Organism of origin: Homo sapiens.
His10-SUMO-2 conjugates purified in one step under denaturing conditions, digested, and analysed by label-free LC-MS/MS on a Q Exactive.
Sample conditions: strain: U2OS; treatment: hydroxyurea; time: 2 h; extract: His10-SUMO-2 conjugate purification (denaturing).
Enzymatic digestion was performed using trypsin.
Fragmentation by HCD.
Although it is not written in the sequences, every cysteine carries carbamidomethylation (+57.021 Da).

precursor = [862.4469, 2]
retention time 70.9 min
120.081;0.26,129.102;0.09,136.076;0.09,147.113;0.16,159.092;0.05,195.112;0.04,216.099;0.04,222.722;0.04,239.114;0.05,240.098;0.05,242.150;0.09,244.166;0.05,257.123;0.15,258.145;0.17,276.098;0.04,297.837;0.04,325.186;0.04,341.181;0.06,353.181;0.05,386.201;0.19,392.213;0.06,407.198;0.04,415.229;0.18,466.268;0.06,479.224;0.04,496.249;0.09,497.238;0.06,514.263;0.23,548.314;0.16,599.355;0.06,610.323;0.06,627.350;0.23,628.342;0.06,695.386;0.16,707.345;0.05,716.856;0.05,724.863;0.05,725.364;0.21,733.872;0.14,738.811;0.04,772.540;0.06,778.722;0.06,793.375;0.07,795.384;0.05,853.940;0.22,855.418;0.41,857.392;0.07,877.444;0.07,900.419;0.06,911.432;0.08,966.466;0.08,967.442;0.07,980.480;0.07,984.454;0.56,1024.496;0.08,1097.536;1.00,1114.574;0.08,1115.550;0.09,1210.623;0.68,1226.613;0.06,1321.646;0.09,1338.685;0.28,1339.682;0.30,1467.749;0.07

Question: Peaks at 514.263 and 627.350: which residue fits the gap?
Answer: The separation is 113.087, consistent with leucine or isoleucine (L/I) at residue mass 113.084.

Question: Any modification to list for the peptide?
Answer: No, none.

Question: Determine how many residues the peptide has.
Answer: The peptide is 15 residues long.

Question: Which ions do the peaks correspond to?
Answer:
- Imm-F, 120.08
- y1-H2O, 129.10
- y1, 147.11
- internal IQ, 242.15
- internal QQ, 257.12
- b3, 258.15
- b4, 386.20
- y4, 392.21
- b5-H2O, 496.25
- b5-NH3, 497.24
- b5, 514.26
- y5, 548.31
- a6, 599.36
- b6-NH3, 610.32
- b6, 627.35
- y6, 695.39
- y12-H2O^2, 724.86
- y12-NH3^2, 725.36
- y12^2, 733.87
- precursor-NH3^2, 853.94
- y7, 855.42
- y8-NH3, 967.44
- y8, 984.45
- y9, 1097.54
- y10, 1210.62
- y11-NH3, 1321.65
- y11, 1338.69
- y11 M+1, 1339.68

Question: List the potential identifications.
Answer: SGIQQIIECFRSGTK
Estimated probability: 99%